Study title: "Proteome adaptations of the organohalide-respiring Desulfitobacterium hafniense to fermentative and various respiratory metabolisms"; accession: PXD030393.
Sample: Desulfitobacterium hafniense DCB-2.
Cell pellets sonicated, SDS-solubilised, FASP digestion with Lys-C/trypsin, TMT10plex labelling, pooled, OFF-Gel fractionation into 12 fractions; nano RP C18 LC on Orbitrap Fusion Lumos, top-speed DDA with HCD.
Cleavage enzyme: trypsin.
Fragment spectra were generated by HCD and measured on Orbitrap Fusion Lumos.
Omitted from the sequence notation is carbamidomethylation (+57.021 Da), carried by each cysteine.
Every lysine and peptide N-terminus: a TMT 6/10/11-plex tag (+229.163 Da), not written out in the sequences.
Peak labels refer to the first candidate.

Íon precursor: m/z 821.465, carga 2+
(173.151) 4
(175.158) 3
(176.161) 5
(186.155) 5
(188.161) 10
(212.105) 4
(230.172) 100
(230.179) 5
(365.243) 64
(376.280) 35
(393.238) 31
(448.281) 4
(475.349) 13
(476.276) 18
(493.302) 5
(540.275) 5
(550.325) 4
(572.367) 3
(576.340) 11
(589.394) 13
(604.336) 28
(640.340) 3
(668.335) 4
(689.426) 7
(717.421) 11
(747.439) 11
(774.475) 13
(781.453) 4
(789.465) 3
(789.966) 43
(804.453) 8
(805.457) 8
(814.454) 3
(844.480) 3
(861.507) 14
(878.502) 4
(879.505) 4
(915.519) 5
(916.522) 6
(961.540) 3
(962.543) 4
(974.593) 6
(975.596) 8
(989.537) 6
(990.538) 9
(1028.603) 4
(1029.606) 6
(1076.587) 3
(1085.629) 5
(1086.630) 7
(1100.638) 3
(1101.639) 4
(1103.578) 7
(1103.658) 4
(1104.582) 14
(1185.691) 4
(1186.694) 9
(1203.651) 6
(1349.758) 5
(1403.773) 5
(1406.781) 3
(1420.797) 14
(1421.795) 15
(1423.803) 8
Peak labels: 376.280: y1 +K | 475.349: y2 +V | 589.394: y3 +N | 774.475: y5 +GQ | 861.507: y6 +S | 974.593: y7 +L | 393.238: b1 +Y | 540.275: b2 +M[+15.9949] | 668.335: b3 +Q | 572.367: y3-NH3 | 844.480: y6-NH3 | 1085.629: y8-NH3 | 1185.691: y9-CH4SO | 476.276: b2-CH4SO | 604.336: b3-CH4SO | 717.421: b4-CH4SO | 804.453: b5-CH4SO | 989.537: b7-CH4SO | 1103.578: b8-CH4SO | 365.243: a1 | 640.340: a3 | 789.465: parent-CH4SO++ | 230.172: tag ion | 805.457: b5-CH4SO 13C
Top candidate: YM[+15.9949]QLSGQNVK
Confidence: 99%
Explained intensity: 59%; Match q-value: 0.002; Measured neutral mass: 1640.915 Da